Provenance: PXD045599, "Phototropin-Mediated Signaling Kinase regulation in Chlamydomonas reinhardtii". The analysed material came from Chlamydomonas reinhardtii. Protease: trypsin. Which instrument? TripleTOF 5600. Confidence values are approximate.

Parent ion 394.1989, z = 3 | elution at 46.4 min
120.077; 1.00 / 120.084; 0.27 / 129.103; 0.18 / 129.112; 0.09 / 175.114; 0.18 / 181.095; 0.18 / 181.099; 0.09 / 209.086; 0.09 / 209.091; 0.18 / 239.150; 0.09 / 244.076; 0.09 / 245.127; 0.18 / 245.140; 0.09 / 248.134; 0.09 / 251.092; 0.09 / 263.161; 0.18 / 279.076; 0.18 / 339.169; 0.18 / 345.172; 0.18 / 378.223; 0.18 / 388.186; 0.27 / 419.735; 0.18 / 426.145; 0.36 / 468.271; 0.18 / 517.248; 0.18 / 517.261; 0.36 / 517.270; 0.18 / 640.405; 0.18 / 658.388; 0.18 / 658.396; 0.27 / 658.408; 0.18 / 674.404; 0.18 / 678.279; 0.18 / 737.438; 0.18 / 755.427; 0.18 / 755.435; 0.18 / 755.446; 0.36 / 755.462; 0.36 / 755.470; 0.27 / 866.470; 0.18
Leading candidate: FPT[Phospho]PPGTQKK
Estimated probability: 0.90
Mods: phosphorylation on T3
Molecular formula: C51H82N13O17P
Theoretical neutral mass: 1179.5689 Da
Mass error: +5.0 ppm
Explained intensity: 31%
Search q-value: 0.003
From protein: Chlorophyll a-b binding protein CP29 (Lhcb4, Q93WD2)
Species: Chlamydomonas reinhardtii
Precursor neutral mass: 1179.575 Da
Peak annotations:
129.103	y_1-H2O+
245.127	b_2+
378.223	y_7++
388.186	p-H2O+++
419.735	y_8-H3PO4++
426.145	b_3+
468.271	y_9-H3PO4++
517.261	y_9++
658.388	y_6+
737.438	y_7-H2O+
755.446	y_7+